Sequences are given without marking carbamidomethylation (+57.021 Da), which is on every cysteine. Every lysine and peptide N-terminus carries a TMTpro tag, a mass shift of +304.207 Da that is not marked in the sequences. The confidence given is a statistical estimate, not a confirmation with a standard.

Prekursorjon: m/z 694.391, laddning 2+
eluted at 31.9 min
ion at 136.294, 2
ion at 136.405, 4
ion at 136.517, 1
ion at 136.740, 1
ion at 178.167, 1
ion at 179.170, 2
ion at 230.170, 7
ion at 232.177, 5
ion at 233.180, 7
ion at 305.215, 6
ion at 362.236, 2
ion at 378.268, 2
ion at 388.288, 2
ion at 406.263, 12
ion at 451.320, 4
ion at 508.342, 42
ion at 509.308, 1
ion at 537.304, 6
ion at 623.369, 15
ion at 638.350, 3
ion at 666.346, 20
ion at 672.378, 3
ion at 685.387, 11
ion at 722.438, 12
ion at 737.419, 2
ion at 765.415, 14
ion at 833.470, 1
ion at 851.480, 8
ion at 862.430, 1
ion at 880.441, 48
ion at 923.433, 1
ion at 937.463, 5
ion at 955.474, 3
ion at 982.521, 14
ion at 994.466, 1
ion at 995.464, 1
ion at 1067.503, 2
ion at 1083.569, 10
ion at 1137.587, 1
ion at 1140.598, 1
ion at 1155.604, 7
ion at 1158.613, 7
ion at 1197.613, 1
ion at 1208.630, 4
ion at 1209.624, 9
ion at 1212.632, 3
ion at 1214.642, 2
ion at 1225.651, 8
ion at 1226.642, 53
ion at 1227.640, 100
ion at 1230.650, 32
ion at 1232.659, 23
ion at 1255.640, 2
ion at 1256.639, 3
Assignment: TMEVDGK
P(correct): 0.99
Lower-ranked matches: none in contention
Formula: C47[13C]14H104N10[15N]4O19S; Intensity explained: 42%; Backbone bonds with an ion: 6 of 6; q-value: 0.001; From protein: V-type proton ATPase catalytic subunit A (Atp6v1a, P50516); Protein positions: 295-301; Protein's organism: Mus musculus; Precursor neutral mass: 1386.767 Da; Stretches of unproven order: none
Annotation:
cleaved tag	305.215
a1	378.268
b1	406.263
y1	451.320
y2	508.342
a2	509.308
b2	537.304
y3	623.369
a3	638.350
b3	666.346
precursor-H2O^2	685.387
y4	722.438
a4	737.419
b4	765.415
y5-H2O	833.470
y5	851.480
b5-H2O	862.430
b5	880.441
b6	937.463
y6	982.521

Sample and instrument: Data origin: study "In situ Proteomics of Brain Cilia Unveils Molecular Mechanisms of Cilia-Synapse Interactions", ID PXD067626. This sample is of Mus musculus origin. Sample conditions: extract: streptavidin-enriched biotinylated proteins; fraction: fraction 4. Proteins were subjected to digestion with trypsin. The fragmentation method was HCD.